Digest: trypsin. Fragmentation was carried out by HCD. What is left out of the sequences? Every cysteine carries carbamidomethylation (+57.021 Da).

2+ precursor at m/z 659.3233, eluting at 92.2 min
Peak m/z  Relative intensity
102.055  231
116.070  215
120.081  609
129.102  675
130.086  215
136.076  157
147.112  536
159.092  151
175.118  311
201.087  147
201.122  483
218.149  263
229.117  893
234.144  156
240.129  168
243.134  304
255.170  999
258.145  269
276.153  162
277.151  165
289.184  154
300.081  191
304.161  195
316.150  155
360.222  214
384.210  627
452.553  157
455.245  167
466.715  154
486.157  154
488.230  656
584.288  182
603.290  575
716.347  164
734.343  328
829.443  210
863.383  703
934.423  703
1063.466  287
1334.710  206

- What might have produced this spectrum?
  1. [+42.0106]-LVEAEMDGAAAAK, confident, 99%

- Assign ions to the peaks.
  255.170 (b2), 229.117 (internal VE), 934.423 (y10), 863.383 (y9), 129.102 (y1-H2O), 384.210 (b3), 147.112 (y1), 201.122 (y2-NH3), 734.343 (y8), 1063.466 (y11), 218.149 (y2), 102.055 (Imm-E), 130.086 (y1-NH3), 360.222 (y4), 584.288 (b5), 455.245 (b4), 289.184 (y3), 201.087 (internal EA)

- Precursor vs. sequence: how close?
  The error is +2.9 ppm, given a calculated m/z of 659.3214.